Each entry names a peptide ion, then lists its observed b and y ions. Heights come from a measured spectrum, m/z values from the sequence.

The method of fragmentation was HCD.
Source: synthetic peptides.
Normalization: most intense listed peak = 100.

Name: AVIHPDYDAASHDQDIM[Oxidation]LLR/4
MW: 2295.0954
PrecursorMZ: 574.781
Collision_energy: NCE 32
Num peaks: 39
171.113 45 b2
175.119 26 y1
201.147 3 y3^2
274.665 5 y4^2
284.197 3 b3
288.203 19 y2
331.207 4 y5^2
401.287 53 y3
421.256 32 b4
491.735 4 b9^2
548.323 62 y4
578.793 22 y9^2
622.309 14 y10^2
625.956 6 y16^3
633.336 18 b6
639.299 3 b12^2
657.827 22 y11^2
661.407 6 y5
671.643 23 y17^3
693.346 27 y12^2
696.813 6 b13^2
709.337 8 y18^3
750.859 14 y13^2
760.842 12 b14^2
776.433 9 y6
796.399 6 b7
818.355 87 b15^2
832.391 12 y14^2
874.897 8 b16^2
889.904 6 y15^2
904.492 10 y7
911.426 22 b8
938.431 100 y16^2
982.463 9 b9
1019.519 15 y8
1053.500 4 b10
1140.532 5 b11
1156.578 4 y9
1243.610 8 y10

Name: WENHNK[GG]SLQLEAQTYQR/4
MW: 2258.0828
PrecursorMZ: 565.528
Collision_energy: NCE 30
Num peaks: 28
175.119 17 y1
233.624 2 y3^2
303.178 20 y2
316.129 5 b2
348.177 2 y5^2
375.181 7 b8^3
417.867 2 b9^3
462.210 3 b6^2
466.241 46 y3
505.726 2 b7^2
522.255 2 b12^3
562.268 11 b8^2
567.289 100 y4
626.297 31 b9^2
668.846 7 y11^2
681.274 5 b5
682.839 24 b10^2
695.347 46 y5
747.360 18 b11^2
766.384 53 y6
782.879 10 b12^2
895.427 14 y7
897.432 3 b14^2
923.412 5 b6
1008.511 4 y8
1010.444 6 b7
1123.528 7 b8
1251.587 3 b9

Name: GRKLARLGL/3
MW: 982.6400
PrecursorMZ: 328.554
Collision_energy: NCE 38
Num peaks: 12
132.102 32 y1
189.123 16 y2
214.130 44 b2
302.207 6 y3
341.727 42 b6^2
342.225 70 b3
426.780 7 b8^2
455.309 7 b4
458.309 17 y4
526.346 17 b5
529.346 100 y5
642.430 9 y6

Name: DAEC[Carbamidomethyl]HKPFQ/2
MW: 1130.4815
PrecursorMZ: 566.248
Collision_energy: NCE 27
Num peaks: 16
147.076 100 y1
187.071 22 b2
294.145 8 y2
316.114 10 b3
391.198 19 y3
408.695 51 y6^2
473.216 26 y7^2
476.145 6 b4
493.213 14 b8^2
508.735 37 y8^2
519.293 16 y4
613.203 9 b5
656.352 18 y5
741.298 22 b6
816.382 65 y6
985.420 30 b8

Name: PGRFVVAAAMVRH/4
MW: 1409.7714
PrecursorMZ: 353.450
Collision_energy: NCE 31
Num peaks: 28
155.081 2 b2
156.077 95 y1
156.095 3 b3^2
206.127 6 y3^2
229.629 10 b4^2
271.647 22 y4^2
279.163 33 b5^2
307.166 24 y5^2
311.183 17 b3
312.178 40 y2
328.698 29 b6^2
342.684 19 y6^2
364.216 38 b7^2
378.203 11 y7^2
399.735 13 b8^2
411.246 100 y3
458.251 27 b4
477.271 6 y9^2
542.287 80 y4
557.319 65 b5
613.324 64 y5
628.358 11 b12^2
656.388 26 b6
684.361 36 y6
727.425 38 b7
755.398 23 y7
798.462 26 b8
869.499 5 b9

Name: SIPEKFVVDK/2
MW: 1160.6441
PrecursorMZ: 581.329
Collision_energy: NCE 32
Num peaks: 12
147.113 15 y1
201.123 10 b2
262.140 9 y2
361.208 6 y3
368.224 2 y6^2
432.745 1 y7^2
460.277 6 y4
481.271 100 y8^2
607.345 11 y5
735.440 18 y6
864.483 13 y7
961.535 51 y8

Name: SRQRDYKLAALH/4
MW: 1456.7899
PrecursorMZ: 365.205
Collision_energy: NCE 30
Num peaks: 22
156.077 78 y1
206.121 1 y4^2
244.140 3 b2
262.663 2 y5^2
264.654 5 b4^2
269.161 18 y2
312.167 3 b7^3
322.167 100 b5^2
326.711 1 y6^2
340.198 17 y3
349.861 18 b8^3
373.540 3 b9^3
403.699 16 b6^2
408.242 2 y7^2
411.235 35 y4
467.746 82 b7^2
524.319 8 y5
559.807 3 b9^2
595.325 5 b10^2
643.327 1 b5
652.414 1 y6
806.390 1 b6

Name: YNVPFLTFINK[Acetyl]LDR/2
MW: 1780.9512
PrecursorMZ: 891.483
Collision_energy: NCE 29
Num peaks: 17
175.119 6 y1
278.114 100 b2
290.146 3 y2
377.182 11 b3
403.230 3 y3
573.336 2 y4
687.378 12 y5
703.396 24 y11^2
734.387 2 b6
752.930 5 y12^2
800.462 10 y6
947.531 16 y7
1048.579 27 y8
1161.663 14 y9
1308.731 8 y10
1405.784 48 y11
1504.852 1 y12